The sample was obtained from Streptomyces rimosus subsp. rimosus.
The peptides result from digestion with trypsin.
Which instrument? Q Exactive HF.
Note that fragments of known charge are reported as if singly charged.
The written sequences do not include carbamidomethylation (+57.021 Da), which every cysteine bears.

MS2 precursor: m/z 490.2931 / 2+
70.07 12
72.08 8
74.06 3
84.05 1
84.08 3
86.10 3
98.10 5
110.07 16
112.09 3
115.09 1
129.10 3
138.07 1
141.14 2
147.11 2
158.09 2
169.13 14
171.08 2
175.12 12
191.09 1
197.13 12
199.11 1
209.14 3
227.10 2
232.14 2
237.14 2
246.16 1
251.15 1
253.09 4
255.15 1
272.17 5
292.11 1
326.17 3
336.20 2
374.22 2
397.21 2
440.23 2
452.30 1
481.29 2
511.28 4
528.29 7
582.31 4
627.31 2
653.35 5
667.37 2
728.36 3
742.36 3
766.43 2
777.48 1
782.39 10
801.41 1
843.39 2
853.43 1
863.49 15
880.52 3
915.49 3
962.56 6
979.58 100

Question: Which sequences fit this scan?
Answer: VPVRPGQAR, 99%

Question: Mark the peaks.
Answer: imm P = 70.07, imm V = 72.08, imm Q-NH3 = 84.05, imm R-NH3 = 112.09, y1-NH3 = 158.09, a2 = 169.13, y1 = 175.12, b2 = 197.13, y2 = 246.16, y3 = 374.22, b4 = 452.30, prec-H2O^2+ = 481.29, y5 = 528.29, y6-NH3 = 667.37, y7-NH3 = 766.43, y8-NH3 = 863.49, y8 = 880.52, prec = 979.58